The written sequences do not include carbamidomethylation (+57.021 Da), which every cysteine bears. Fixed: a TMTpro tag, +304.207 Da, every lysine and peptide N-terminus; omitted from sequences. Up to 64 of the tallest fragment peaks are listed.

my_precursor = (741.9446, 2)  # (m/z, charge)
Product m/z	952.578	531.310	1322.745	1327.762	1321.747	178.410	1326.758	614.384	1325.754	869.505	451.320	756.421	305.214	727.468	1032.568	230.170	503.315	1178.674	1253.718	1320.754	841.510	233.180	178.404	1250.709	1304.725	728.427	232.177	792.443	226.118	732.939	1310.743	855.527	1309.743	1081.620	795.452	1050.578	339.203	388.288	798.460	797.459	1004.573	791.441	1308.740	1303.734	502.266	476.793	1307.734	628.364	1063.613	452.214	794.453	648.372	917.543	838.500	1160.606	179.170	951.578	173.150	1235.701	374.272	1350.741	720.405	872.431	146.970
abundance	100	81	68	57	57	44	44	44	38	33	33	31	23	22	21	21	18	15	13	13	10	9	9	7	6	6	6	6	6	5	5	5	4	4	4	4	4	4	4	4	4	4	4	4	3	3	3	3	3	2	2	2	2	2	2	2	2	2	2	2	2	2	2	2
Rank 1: PEPQIYK
Chance of being right: 99%
Runners-up: nothing close
Error: +0.5 ppm
Matched intensity: 49%
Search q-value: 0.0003
From protein: Bifunctional epoxide hydrolase 2 (EPHX2, P34913)
Protein positions: 161-167
Stretches of unproven order: none
Peaks accounted for: 226.118 [internal PQ], 305.214 [whole tag], 339.203 [internal PQI], 374.272 [a(1)], 451.320 [y(1)], 476.793 [y(5)^2+], 502.266 [internal PQIY], 503.315 [a(2)], 531.310 [b(2)], 614.384 [y(2)], 628.364 [b(3)], 727.468 [y(3)], 728.427 [a(4)], 732.939 [prec-H2O^2+], 756.421 [b(4)], 838.500 [y(4)-NH3], 841.510 [a(5)], 855.527 [y(4)], 869.505 [b(5)], 952.578 [y(5)], 1004.573 [a(6)], 1032.568 [b(6)], 1063.613 [y(6)-H2O], 1081.620 [y(6)]

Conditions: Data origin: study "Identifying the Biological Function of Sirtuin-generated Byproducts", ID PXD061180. The sample was obtained from Homo sapiens. Conditions of this sample: strain: HCT116; material: cell lysate; extract: soluble fraction after 48-58 °C heat gradient; multiplexed treatments: water control, O-acetyl-ADP-ribose, ADP-ribose, nicotinamide, NAD, AMP (1 mM each). Enzyme: trypsin. Spectra were acquired by HCD fragmentation; the instrument was Orbitrap Fusion Lumos.